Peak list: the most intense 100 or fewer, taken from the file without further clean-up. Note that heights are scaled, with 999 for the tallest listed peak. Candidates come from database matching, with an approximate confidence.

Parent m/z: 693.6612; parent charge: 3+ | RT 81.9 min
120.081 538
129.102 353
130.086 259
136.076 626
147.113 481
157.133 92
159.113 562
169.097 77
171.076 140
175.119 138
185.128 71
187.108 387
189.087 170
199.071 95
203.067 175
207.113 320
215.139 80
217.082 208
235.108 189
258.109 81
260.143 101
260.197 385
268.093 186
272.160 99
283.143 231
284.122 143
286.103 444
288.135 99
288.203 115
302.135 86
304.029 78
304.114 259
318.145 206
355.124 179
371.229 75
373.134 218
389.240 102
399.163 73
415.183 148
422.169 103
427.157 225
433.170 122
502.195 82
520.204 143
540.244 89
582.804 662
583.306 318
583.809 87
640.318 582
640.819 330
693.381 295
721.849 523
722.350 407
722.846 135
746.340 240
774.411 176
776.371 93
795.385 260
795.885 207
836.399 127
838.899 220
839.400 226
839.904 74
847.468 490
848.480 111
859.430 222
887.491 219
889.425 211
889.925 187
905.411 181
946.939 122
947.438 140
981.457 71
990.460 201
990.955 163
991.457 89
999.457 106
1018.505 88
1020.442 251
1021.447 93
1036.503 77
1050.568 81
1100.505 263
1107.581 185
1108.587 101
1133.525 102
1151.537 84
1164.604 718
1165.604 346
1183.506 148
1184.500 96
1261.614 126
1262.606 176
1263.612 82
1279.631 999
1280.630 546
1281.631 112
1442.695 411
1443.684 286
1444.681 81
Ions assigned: 147.113 -> y_1, 260.197 -> y_2, 389.240 -> y_3, 774.411 -> y_6, 887.491 -> y_7, 1050.568 -> y_8, 1107.581 -> y_9, 1164.604 -> y_10, 582.804 -> y_10^2, 1279.631 -> y_11, 640.318 -> y_11^2, 1442.695 -> y_12, 721.849 -> y_12^2, 795.385 -> y_13^2, 838.899 -> y_14^2, 889.425 -> y_15^2, 946.939 -> y_16^2, 990.460 -> y_17^2, 187.108 -> b_2, 302.135 -> b_3, 129.102 -> y_1-18, 130.086 -> y_1-17, 371.229 -> y_3-18, 1261.614 -> y_11-18, 1262.606 -> y_11-17, 981.457 -> y_17-18^2, 169.097 -> b_2-18, 284.122 -> b_3-18, 159.113 -> a_2, 171.076 -> TS-18 internal, 189.087 -> TS internal, 199.071 -> DT-18 internal, 203.067 -> SD internal, 207.113 -> SF-28 internal, 217.082 -> DT internal, 235.108 -> SF internal, 286.103 -> SDT-18 internal, 304.114 -> SDT internal, 120.081 -> imm(F), 136.076 -> imm(Y), 583.306 -> y_10^2 13C, 583.809 -> y_10^2 13C2, 640.819 -> y_11^2 13C, 722.350 -> y_12^2 13C, 722.846 -> y_12^2 13C2, 795.885 -> y_13^2 13C, 839.400 -> y_14^2 13C, 839.904 -> y_14^2 13C2, 889.925 -> y_15^2 13C, 947.438 -> y_16^2 13C, 990.955 -> y_17^2 13C, 991.457 -> y_17^2 13C2, 1108.587 -> y_9 13C, 1165.604 -> y_10 13C, 1263.612 -> y_11-17 13C, 1280.630 -> y_11 13C, 1281.631 -> y_11 13C2
What it could be:
#1 VSDTSFYN[Deamidated]GGYLNRDEIK - almost certain
Mods: deamidation on N8
Molecular formula: C91H135N23O33
Theoretical neutral mass: 2077.9593 Da
Backbone bonds with an ion: 15 of 17
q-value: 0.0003
Observed mass: 2077.962 Da
Order not fixed by the main ion series: N13-D15

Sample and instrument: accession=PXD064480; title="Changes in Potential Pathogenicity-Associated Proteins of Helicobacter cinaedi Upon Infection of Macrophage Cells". Taxon: Helicobacter cinaedi CCUG 18818 = ATCC BAA-847. Sample details: strain: ATCC BAA-847. Digest: trypsin. These spectra were measured on Q Exactive HF.